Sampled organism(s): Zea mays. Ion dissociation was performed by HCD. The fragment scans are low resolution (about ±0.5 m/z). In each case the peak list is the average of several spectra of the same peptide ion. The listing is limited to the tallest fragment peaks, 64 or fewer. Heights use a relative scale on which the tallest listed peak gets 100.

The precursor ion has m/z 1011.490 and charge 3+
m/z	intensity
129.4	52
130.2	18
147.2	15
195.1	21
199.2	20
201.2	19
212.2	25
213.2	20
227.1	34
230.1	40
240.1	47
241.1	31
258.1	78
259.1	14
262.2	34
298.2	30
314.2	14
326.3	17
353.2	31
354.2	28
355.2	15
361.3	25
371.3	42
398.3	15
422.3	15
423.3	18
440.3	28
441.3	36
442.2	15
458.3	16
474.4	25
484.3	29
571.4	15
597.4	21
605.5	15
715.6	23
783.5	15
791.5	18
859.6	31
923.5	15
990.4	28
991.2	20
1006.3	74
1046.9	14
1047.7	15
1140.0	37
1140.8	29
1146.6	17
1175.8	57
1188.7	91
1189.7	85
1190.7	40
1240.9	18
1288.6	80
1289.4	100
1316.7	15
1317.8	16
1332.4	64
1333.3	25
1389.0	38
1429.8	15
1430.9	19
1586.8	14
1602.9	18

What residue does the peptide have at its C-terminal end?
Lysine (K)

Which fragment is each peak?
147.2 y1, 262.2 y2, 361.3 y3, 474.4 y4, 605.5 y5, 791.5 y6, 1188.7 y10, 1316.7 y11, 1429.8 y12, 715.6 y12(2+), 990.4 y17(2+), 1046.9 y18(2+), 1140.0 y20(2+), 1288.6 y23(2+), 258.1 b2, 371.3 b3, 458.3 b4, 240.1 b2-H2O, 353.2 b3-H2O, 440.3 b4-H2O, 441.3 b4-NH3, 230.1 a2, 442.2 b4-NH3 iso1, 1189.7 y10 iso1

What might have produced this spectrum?
QEISPEAGEITFEGDLKPNGEWMLVDK (prob. 99%)

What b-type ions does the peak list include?
b2, b3 and b4.

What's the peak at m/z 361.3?
The ion y3 accounts for m/z 361.3: the last 3 residues (VDK), charge 1+.

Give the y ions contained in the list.
y1, y2, y3, y4, y5, y6, y10, y11, y12, y17, y18, y20 and y23.